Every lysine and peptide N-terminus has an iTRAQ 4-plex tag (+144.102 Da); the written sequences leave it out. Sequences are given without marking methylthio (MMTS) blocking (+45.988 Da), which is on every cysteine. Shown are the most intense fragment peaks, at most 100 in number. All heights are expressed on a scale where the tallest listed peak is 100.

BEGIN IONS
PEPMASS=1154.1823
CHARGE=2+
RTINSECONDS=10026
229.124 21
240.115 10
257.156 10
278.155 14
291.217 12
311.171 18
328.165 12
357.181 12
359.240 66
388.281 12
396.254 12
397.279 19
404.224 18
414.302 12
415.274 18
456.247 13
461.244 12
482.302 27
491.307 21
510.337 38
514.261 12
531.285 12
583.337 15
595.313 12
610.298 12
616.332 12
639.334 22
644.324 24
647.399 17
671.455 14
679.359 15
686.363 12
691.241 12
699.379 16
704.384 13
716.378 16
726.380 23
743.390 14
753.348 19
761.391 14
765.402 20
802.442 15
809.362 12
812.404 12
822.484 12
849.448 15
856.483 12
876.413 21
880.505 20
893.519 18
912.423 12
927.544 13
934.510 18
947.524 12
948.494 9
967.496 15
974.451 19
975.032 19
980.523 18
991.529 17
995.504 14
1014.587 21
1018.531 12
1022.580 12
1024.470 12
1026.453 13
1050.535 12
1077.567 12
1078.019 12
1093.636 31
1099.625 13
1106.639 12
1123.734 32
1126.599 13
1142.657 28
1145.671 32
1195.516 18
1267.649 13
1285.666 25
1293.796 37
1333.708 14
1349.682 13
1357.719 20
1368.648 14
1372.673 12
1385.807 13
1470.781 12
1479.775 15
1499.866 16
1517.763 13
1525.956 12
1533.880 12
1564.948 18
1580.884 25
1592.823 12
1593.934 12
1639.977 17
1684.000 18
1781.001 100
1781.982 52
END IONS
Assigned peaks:
359.240 y3 +IAR
531.285 y5 +GD
1014.587 y9
1357.719 y13
679.359 y13++
1470.781 y14 +L
1781.001 y18
947.524 y19++ +L
414.302 b2 +LR
1293.796 b12
647.399 b12++
514.261 y5-NH3
880.505 b16-NH3++
1022.580 b19-H2O++
1145.671 precursor-NH3++
311.171 PGGV internal
Best match: LRLPGGVLSGAQWLALGDIAR
Confidence: 90%
Lower-ranked matches: none found
PTMs: only the fixed ones
Calculated mass: 2306.3345 Da
Share of listed intensity explained: 23%
Bond coverage: 7 of 20

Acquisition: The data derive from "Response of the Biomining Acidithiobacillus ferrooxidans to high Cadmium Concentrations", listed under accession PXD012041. Derived from Acidithiobacillus ferrooxidans ATCC 53993. Recorded for this sample: strain: ATCC 53993; material: cells; itraq mix: control (114), adapted to 100 mM CdSO4 (115), 60 min shock in 75 mM CdSO4 (116). The protease used was trypsin. Spectrometer: TripleTOF 5600.